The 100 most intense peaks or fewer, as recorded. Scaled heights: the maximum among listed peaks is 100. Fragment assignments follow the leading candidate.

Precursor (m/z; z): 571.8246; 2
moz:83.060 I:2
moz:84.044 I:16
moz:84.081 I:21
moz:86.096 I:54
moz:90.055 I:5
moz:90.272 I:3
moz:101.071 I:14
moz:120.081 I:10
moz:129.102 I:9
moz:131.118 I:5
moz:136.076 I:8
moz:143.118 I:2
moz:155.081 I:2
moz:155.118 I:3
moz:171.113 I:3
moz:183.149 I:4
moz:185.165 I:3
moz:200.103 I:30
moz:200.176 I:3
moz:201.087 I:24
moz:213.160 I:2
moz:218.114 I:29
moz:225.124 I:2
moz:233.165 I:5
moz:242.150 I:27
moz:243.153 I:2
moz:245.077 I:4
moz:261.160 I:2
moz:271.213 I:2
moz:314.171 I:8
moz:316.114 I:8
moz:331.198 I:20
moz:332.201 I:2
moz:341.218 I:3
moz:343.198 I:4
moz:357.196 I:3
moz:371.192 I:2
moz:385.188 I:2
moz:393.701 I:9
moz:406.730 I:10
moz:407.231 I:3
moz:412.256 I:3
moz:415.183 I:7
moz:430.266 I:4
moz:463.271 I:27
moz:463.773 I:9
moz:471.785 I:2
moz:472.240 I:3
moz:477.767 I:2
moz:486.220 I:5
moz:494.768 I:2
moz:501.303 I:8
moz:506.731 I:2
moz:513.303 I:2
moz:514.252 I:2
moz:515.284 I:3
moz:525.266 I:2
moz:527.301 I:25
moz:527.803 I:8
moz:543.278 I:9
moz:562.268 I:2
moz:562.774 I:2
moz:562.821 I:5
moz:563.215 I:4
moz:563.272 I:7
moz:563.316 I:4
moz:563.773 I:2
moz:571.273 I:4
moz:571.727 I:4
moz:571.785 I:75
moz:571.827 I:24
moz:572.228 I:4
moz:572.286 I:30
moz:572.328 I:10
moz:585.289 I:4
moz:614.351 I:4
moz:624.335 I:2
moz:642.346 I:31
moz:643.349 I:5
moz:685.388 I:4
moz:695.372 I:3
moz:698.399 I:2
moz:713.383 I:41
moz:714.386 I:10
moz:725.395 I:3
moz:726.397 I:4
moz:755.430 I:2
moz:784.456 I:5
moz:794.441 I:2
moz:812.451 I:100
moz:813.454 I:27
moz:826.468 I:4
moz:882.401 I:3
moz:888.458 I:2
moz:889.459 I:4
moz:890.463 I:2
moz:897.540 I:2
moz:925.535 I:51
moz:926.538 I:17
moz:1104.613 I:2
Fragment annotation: 90.06 y1; 218.11 y2; 331.20 y3; 430.27 y4; 501.30 y5; 343.20 b3; 472.24 b4; 543.28 b5; 642.35 b6; 713.38 b7; 357.20 b7^2; 812.45 b8; 406.73 b8^2; 925.54 b9; 463.27 b9^2; 527.30 b10^2; 200.10 y2-18; 201.09 y2-17; 314.17 y3-17; 412.26 y4-18; 525.27 b5-18; 624.34 b6-18; 695.37 b7-18; 794.44 b8-18; 200.18 a2; 515.28 a5; 614.35 a6; 685.39 a7; 784.46 a8; 897.54 a9; 562.82 prec-18^2; 563.32 prec-17^2; 571.83 prec^2; 143.12 AV-28 internal; 171.11 AV internal; 185.17 VL-28 internal; 213.16 VL internal; 242.15 LQ internal; 245.08 DE internal; 316.11 DEA internal; 341.22 VLQ internal; 371.19 EAVA internal; 415.18 VDEA internal; 84.04 immonium E-18; 84.08 immonium K-17; 86.10 immonium L/I; 101.07 immonium Q; 243.15 LQ internal+i; 332.20 y3+i; 407.23 b8^2+i; 463.77 b9^2+i; 527.80 b10^2+i; 572.33 prec^2+i; 643.35 b6+i; 714.39 b7+i; 813.45 b8+i; 926.54 b9+i
Proposed sequence: KVDEAVAVLQA
Match probability: 0.99
Modified residues: none
Chemical formula: C50H87N13O17
Mass error: +0.3 ppm
Share of listed intensity explained: 75%
Observed mass: 1141.635 Da
Order taken from the database: K1-D3

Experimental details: organism=Homo sapiens. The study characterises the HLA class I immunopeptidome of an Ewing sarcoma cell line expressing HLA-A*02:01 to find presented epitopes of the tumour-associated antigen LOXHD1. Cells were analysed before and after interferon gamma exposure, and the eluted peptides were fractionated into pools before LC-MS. Sample conditions: run type: fraction series; strain: SK-N-MC expressing HLA-A*02:01; material: cells; health: Ewing sarcoma; treatment: interferon gamma; dose: 100 IU/mL; time: 24 h; extract: HLA class I peptides (bb7.2 immunoprecipitation); fraction: 8. No protease step here; the peptides were measured undigested. The measurements used Orbitrap Fusion as the mass spectrometer and HCD for fragmentation.